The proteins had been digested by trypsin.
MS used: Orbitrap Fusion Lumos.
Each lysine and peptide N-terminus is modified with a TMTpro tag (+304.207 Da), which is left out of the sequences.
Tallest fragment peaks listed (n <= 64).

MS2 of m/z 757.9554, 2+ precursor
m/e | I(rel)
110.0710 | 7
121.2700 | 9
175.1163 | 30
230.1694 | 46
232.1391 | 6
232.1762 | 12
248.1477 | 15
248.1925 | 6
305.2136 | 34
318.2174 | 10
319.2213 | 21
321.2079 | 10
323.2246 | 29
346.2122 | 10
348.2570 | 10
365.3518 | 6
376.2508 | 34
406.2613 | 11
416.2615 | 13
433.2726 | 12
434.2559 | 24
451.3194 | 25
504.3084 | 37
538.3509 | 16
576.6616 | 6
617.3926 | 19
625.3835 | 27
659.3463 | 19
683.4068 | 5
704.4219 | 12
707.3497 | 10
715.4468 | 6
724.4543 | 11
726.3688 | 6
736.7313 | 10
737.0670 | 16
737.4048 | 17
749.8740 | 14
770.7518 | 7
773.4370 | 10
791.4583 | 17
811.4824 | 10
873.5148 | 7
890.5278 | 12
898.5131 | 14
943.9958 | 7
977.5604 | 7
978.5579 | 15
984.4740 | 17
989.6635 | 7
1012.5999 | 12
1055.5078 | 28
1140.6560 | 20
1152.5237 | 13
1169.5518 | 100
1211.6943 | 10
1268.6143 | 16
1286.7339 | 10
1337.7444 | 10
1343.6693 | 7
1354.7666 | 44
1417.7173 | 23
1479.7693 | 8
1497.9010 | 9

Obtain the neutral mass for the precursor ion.
Neutral mass = 2 × (m/z − 1.00728) = 1513.896 Da.

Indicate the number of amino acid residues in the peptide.
Residue count: 9.

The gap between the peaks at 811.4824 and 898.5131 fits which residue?
The difference is 87.0307, which corresponds to serine (S), residue mass 87.0320.

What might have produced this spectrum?
AQLSSVSSK
Conf.: firm

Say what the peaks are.
m/z 305.2136: whole tag
m/z 348.2570: a1
m/z 376.2508: b1
m/z 451.3194: y1
m/z 504.3084: b2
m/z 538.3509: y2
m/z 617.3926: b3
m/z 625.3835: y3
m/z 704.4219: b4
m/z 724.4543: y4
m/z 791.4583: b5
m/z 811.4824: y5
m/z 890.5278: b6
m/z 898.5131: y6
m/z 977.5604: b7